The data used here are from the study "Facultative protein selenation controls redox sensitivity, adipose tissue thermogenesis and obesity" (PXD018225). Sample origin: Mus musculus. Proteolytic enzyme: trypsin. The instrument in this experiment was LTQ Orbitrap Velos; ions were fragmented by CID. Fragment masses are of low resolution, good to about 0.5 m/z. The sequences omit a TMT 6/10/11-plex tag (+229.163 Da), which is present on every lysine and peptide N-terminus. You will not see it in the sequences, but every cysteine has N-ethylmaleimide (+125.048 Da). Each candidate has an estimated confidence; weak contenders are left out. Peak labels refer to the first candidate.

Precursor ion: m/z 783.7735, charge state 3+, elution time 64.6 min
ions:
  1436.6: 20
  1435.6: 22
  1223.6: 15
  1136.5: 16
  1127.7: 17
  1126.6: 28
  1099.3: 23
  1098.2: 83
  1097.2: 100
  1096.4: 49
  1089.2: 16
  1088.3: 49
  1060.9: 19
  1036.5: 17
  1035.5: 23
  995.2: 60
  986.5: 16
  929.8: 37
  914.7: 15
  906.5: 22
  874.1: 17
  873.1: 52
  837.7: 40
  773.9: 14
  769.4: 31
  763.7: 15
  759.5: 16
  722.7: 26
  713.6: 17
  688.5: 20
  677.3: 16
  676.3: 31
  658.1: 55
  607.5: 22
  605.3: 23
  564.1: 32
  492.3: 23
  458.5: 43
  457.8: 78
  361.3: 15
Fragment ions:
ion	m/z
y4	688.5
y6 +LI	914.7
y6++	457.8
y8 +PD	1126.6
y8++	564.1
y9++ +S	607.5
y10++ +T	658.1
y11++ +E	722.7
y13++ +TE	837.7
y14++ +A	873.1
y15++ +L	929.8
y16++ +M	995.2
b1 +M	361.3
b2 +M	492.3
b3 +L	605.3
b4 +A	676.3
b6 +TE	906.5
b7 +E	1035.5
b8 +T	1136.5
b9 +S	1223.6
b11 +PD	1435.6
b16++	1088.3
b4 isotope	677.3
b7 isotope	1036.5
y8 isotope	1127.7
b11 isotope	1436.6
Best match: MMLATEETSPDLIGVKR (prob. 99%)
Modified residues: only the fixed ones; Formula: C96[13C]8H179N23[15N]2O31S2; Explained intensity: 63%; Measured neutral mass: 2348.299 Da; Residues the ladder does not order: T5-E6, P10-D11, G14-K16